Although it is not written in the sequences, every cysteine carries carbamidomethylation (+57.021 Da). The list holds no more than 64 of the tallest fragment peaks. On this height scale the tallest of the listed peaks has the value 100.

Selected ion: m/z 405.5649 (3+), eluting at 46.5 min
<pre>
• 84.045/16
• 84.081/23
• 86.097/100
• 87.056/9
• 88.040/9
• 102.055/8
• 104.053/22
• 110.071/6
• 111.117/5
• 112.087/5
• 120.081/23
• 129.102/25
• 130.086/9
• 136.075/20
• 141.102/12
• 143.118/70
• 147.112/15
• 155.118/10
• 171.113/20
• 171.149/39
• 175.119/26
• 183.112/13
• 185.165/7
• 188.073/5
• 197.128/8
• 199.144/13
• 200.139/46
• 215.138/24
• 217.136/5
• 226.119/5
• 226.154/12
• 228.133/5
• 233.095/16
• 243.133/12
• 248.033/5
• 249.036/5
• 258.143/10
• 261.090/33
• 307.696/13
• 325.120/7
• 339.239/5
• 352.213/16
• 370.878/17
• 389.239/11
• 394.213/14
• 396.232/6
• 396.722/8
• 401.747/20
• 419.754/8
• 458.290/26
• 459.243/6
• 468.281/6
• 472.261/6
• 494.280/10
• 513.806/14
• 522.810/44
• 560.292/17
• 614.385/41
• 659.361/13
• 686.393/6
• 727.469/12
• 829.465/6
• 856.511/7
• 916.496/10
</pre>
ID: NIMEIPKLEK 99%
Modifications: none
Chemical formula: C54H95N13O16S
Monoisotopic mass: 1213.6740 Da
Measured neutral mass: 1213.673 Da
Assignments: 147.11 [y1], 389.24 [y3], 614.39 [y5], 307.70 [y5^2], 727.47 [y6], 856.51 [y7], 494.28 [y8^2], 228.13 [b2], 129.10 [y1-H2O], 130.09 [y1-NH3], 258.14 [y2-H2O], 419.75 [y7-H2O^2], 87.06 [a1], 200.14 [a2], 339.24 [int. IPK], 468.28 [int. EIPK], 84.05 [Imm-E-H2O], 84.08 [Imm-K-NH3], 86.10 [Imm-L/I], 102.06 [Imm-E], 104.05 [Imm-M]

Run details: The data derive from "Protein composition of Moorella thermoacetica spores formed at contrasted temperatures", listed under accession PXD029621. Derived from Moorella thermoacetica ATCC 39073. The proteins had been digested by trypsin. Acquired on Exactive Plus with HCD.